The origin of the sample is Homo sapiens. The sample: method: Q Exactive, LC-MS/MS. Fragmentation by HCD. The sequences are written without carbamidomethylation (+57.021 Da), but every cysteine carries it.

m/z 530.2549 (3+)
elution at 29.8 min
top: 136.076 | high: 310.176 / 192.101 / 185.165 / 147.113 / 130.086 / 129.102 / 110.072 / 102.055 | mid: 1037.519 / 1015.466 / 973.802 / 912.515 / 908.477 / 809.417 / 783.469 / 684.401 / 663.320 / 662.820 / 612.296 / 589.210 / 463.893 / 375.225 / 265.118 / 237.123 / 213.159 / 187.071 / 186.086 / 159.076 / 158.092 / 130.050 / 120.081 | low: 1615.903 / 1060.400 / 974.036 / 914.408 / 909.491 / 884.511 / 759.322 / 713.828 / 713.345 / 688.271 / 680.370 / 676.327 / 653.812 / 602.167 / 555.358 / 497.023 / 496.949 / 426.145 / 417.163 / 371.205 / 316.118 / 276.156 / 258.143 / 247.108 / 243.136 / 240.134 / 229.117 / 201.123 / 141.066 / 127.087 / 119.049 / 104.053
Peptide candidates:
* YTTGEEVEVRDYK - 99%
Mods: none
Molecular formula: C69H105N17O26
Theoretical neutral mass: 1587.7417 Da
Cleavages seen: 9 of 12
From protein: ATP-dependent RNA helicase SUPV3L1, mitochondrial (SUPV3L1, Q8IYB8)
Position in protein: 334-346
Order taken from the database: G4-E5, V9-D11
Marked peaks: y1 +K at 147.113, y2 +Y at 310.176, y5 +VRD at 680.370, y6 +E at 809.417, y7 +V at 908.477, y8 +E at 1037.519, y10++ +GE at 612.296, y11++ +T at 662.820, y12++ +T at 713.345, b2 +YT at 265.118, y1-H2O at 129.102, y1-NH3 at 130.086, y11-H2O++ at 653.812, b2-H2O at 247.108, a2 at 237.123, int. TG-H2O at 141.066, int. TG at 159.076, int. GE at 187.071, int. EV-CO at 201.123, int. EV at 229.117, int. VRD at 371.205, int. TGEE at 417.163, immonium E at 102.055, immonium Y at 136.076, y11++ 13C at 663.320